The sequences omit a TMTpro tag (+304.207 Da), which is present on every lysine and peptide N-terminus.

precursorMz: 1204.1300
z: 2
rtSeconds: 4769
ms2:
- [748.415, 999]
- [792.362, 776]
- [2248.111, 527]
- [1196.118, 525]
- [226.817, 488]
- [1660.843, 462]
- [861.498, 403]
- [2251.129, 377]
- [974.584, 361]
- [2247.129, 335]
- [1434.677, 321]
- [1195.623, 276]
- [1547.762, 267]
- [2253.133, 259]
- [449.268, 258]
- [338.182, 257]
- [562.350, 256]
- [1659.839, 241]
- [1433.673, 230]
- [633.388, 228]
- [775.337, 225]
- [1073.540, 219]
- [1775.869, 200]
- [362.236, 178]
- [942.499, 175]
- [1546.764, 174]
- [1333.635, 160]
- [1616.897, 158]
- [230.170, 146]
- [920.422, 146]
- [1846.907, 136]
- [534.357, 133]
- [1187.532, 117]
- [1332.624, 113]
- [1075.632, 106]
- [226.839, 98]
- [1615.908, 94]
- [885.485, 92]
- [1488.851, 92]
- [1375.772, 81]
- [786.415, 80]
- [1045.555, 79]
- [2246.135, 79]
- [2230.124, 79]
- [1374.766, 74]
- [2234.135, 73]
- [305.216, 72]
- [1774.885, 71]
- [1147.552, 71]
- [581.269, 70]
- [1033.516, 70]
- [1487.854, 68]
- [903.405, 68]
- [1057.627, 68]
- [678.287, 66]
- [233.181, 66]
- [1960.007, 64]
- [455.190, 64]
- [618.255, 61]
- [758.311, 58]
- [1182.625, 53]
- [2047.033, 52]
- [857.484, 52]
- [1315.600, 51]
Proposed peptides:
1. GSLADILTQGNLQPNNEYR [0.99]
Chemical formula: C97[13C]7H168N28[15N]2O35 | Backbone bonds with an ion: 14 of 18 | From protein: Acetylornithine/succinyldiaminopimelate aminotransferase (argD, Q6MRF9) | Position in protein: 111-129 | Protein's organism: Bdellovibrio bacteriovorus | Order not fixed by the main ion series: Q9-G10, P14-N15, N16-E17, Y18-R19
Fragment assignments:
mz,ion
338.182,y2
581.269,y4
792.362,y6
920.422,y7
1033.516,y8
1147.552,y9
1332.624,y11
1433.673,y12
1546.764,y13
1659.839,y14
1774.885,y15
362.236,b1
449.268,b2
562.350,b3
633.388,b4
748.415,b5
861.498,b6
974.584,b7
1075.632,b8
1374.766,b11
1487.854,b12
1615.908,b13
678.287,y5-NH3
775.337,y6-NH3
903.405,y7-NH3
1187.532,y10-NH3
1315.600,y11-NH3
1057.627,b8-H2O
534.357,a3
1195.623,parent-NH3++
455.190,int(PNNE)
618.255,int(PNNEY)
305.216,whole tag
1196.118,parent-NH3++ iso1
1333.635,y11 iso1
1375.772,b11 iso1
1434.677,y12 iso1
1488.851,b12 iso1
1547.762,y13 iso1
1660.843,y14 iso1

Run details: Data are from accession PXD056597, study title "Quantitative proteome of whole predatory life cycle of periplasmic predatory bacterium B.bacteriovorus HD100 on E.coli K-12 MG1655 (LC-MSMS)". This sample is of Bdellovibrio bacteriovorus HD100 origin. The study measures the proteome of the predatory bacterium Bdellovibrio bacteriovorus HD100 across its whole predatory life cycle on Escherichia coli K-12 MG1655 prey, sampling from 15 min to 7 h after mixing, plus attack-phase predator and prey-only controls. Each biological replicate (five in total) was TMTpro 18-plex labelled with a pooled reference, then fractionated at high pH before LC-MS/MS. Recorded for this sample: strain: HD100 and K-12 MG1655; material: cell pellet; genotype: wild type; medium: Ca/HEPES buffer. The enzyme used for digestion was trypsin. The mass spectrometer was Orbitrap Fusion Lumos.